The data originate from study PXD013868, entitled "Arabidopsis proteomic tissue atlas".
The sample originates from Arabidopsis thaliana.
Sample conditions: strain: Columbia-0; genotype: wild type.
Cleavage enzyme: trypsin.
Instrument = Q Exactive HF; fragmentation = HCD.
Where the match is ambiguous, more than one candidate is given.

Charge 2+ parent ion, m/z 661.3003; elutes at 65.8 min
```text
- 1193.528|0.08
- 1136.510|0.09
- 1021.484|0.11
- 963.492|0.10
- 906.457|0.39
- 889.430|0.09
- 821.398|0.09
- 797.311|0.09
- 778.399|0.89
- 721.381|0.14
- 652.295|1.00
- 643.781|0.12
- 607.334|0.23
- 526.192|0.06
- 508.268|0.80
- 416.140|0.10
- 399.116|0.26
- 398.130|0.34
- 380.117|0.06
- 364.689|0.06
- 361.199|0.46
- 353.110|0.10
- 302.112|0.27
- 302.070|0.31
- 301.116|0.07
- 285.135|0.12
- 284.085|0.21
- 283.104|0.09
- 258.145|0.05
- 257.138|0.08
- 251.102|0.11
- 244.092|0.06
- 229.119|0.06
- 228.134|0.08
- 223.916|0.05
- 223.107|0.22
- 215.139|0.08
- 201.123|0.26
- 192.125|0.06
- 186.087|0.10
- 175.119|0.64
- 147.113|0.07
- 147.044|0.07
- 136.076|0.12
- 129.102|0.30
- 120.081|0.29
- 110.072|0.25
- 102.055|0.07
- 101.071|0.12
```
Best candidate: QGDDQGNVFWR
Match confidence: firm
Mods: none
Calculated mass: 1320.5847 Da
Precursor error: +1.0 ppm
Observed mass: 1320.586 Da
Fragment ions: y1 (175.119), y2 (361.199), y3 (508.268), y4 (607.334), y5 (721.381), y6 (778.399), y7 (906.457), y8 (1021.484), y9 (1136.510), y10 (1193.528), b2 (186.087), b3 (301.116), b4 (416.140), y7-NH3 (889.430), b3-H2O (283.104), b3-NH3 (284.085), b4-H2O (398.130), b4-NH3 (399.116), b5-H2O (526.192), b8-NH3 (797.311), a1 (101.071), prec-H2O 2+ (652.295), internal-DQ (244.092), imm(F) (120.081)